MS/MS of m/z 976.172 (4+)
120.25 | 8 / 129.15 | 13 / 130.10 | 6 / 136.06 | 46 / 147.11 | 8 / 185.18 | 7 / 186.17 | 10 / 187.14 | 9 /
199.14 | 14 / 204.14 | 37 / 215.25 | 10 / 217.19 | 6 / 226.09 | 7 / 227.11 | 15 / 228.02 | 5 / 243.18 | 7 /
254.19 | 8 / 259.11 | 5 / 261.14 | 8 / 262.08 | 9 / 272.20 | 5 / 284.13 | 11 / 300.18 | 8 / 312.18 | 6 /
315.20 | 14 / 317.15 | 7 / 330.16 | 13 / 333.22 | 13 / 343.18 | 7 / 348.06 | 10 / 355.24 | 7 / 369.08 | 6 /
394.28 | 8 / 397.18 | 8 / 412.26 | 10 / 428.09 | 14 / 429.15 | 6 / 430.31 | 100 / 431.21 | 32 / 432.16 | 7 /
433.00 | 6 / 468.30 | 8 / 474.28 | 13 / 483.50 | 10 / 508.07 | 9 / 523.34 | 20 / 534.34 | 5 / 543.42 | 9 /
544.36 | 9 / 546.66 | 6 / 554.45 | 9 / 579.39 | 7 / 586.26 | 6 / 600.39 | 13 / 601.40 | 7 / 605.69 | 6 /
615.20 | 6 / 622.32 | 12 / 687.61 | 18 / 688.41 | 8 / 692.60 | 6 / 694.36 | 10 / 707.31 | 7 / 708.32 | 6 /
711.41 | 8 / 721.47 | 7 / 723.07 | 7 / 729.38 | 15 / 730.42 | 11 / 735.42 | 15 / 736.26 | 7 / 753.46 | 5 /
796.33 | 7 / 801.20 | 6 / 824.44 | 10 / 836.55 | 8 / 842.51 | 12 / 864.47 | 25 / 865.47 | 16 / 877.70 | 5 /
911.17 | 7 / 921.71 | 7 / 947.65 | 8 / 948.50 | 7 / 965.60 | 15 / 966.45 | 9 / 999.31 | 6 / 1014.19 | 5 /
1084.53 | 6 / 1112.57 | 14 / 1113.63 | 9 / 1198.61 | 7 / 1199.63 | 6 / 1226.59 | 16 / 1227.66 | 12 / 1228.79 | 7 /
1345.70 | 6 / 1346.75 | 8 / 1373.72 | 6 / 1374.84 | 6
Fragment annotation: 147.11 = y(1), 204.14 = y(2), 333.22 = y(3), 430.31 = y(4), 543.42 = y(5), 272.20 = y(5)++, 600.39 = y(6), 729.38 = y(7), 842.51 = y(8), 254.19 = b(2), 523.34 = b(5), 262.08 = b(5)++, 622.32 = b(6), 735.42 = b(7), 864.47 = b(8), 965.60 = b(9), 483.50 = b(9)++, 1112.57 = b(10), 1226.59 = b(11), 1373.72 = b(12), 687.61 = b(12)++, 186.17 = y(2)-H2O, 315.20 = y(3)-H2O, 412.26 = y(4)-H2O, 711.41 = y(7)-H2O, 824.44 = y(8)-H2O, 1346.75 = y(24)-H3PO4++, 226.09 = a(2), 1198.61 = a(11), 1345.70 = a(12), 129.15 = a(1) or y(1)-H2O, 431.21 = y(4) isotope, 601.40 = y(6) isotope, 736.26 = b(7) isotope, 966.45 = b(9) isotope, 1113.63 = b(10) isotope, 1227.66 = b(11) isotope, 1374.84 = b(12) isotope
Leading candidate: RPPGDVLETFNFLENADDS[+79.9663]DEEENDMIEGIPEGK
Certainty: 99%
Modifications: phosphorylation on S19
Theoretical neutral mass: 3900.6561 Da
Share of listed intensity explained: 51%
Source protein: Striatin-3 (Strn3, Q9ERG2)
Location: 239-272
Observed mass: 3900.659 Da
Order taken from the database: R1-P2, P3-D5, L13-M26

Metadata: The origin of the sample is Mus musculus. The instrument in this experiment was Orbitrap Fusion Lumos. Low-resolution MS/MS; allow 0.5 m/z on fragment masses.